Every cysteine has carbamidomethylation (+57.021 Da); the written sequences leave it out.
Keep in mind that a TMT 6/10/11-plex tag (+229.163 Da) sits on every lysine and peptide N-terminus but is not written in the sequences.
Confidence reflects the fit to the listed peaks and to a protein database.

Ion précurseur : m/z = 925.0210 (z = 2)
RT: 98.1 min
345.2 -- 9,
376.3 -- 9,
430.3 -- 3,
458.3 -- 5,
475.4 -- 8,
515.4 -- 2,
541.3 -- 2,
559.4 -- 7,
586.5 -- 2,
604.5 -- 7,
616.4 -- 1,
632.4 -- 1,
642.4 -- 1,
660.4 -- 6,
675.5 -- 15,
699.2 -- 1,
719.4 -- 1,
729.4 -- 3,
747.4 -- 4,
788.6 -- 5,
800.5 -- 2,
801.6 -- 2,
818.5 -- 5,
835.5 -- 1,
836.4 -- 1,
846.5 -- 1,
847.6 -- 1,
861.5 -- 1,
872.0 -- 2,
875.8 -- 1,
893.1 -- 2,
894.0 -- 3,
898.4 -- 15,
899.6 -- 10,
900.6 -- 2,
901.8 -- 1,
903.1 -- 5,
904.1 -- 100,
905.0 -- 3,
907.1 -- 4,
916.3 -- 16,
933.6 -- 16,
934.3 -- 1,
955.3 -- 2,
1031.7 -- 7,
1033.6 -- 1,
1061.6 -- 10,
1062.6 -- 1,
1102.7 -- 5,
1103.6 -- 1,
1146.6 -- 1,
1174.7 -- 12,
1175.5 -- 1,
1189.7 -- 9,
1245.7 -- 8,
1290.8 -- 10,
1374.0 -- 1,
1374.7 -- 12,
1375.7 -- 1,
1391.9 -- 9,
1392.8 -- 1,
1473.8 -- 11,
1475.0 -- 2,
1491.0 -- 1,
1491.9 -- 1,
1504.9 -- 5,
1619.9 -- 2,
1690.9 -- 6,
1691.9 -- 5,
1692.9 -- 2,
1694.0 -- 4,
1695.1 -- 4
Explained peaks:
376.3  y(1)
475.4  y(2)
604.5  y(3)
675.5  y(4)
788.6  y(5)
1031.7  y(7)
1102.7  y(8)
1189.7  y(9)
1290.8  y(10)
1391.9  y(11)
1504.9  y(12)
345.2  b(1)
559.4  b(3)
660.4  b(4)
747.4  b(5)
818.5  b(6)
933.6  b(7)
1061.6  b(8)
1174.7  b(9)
1245.7  b(10)
1374.7  b(11)
1473.8  b(12)
729.4  b(5)-18
430.3  a(2)
916.3  precursor-18^2
1062.6  b(8) 13C
1103.6  y(8) 13C
1175.5  b(9) 13C
1375.7  b(11) 13C
1392.8  y(11) 13C
1475.0  b(12) 13C
Suggested sequence: DITTSADQIAEVK, near certain, 99%
Elemental formula: C74[13C]8H139N17[15N]2O28; Mass error: +1.5 ppm; Matched intensity: 52%; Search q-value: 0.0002; Source protein: Protein phosphatase Slingshot homolog 2 (SSH2, Q76I76); Measured neutral mass: 1848.027 Da; Stretches of unproven order: none

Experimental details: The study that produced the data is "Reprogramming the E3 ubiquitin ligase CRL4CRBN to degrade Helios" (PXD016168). Biological source: Homo sapiens. Protease for the digest: trypsin. The measurements used Orbitrap Fusion Lumos as the mass spectrometer and CID for fragmentation. Fragment tolerance: 0.5 m/z.